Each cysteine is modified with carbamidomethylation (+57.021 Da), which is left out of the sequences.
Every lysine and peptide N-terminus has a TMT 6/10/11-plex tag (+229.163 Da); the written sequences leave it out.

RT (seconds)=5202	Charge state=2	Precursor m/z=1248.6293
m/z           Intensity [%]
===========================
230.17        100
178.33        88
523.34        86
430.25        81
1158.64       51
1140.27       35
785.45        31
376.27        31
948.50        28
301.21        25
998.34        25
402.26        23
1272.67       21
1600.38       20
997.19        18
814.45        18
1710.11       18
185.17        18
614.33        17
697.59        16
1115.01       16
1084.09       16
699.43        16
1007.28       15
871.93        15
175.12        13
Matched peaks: 376.27 is y1, 523.34 is y2, 785.45 is y4, 948.50 is y5, 1158.64 is y7, 1272.67 is y8, 301.21 is b1, 430.25 is b2, 614.33 is b4, 814.45 is b6, 402.26 is a2, 230.17 is cleaved tag
Matches:
  AEPSISYSCNPLYFDFK [almost certain, 99%]
Mods: only the fixed ones
Molecular formula: C110[13C]8H172N22[15N]2O33S
Mass error: -0.3 ppm
Share of listed intensity explained: 61%
Bonds covered: 10 of 16
Protein match: G patch domain-containing protein 8 (GPATCH8, Q9UKJ3)
Location: 561-577
Organism: Homo sapiens
Stretches of unproven order: P3-S4, I5-S6, Y7-C9, P11-L12, F14-D15

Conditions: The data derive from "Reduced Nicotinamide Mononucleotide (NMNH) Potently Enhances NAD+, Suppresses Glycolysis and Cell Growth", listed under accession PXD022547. Material from Homo sapiens was analysed. Enzyme: trypsin. Instrument = Orbitrap Fusion Lumos; fragmentation = HCD.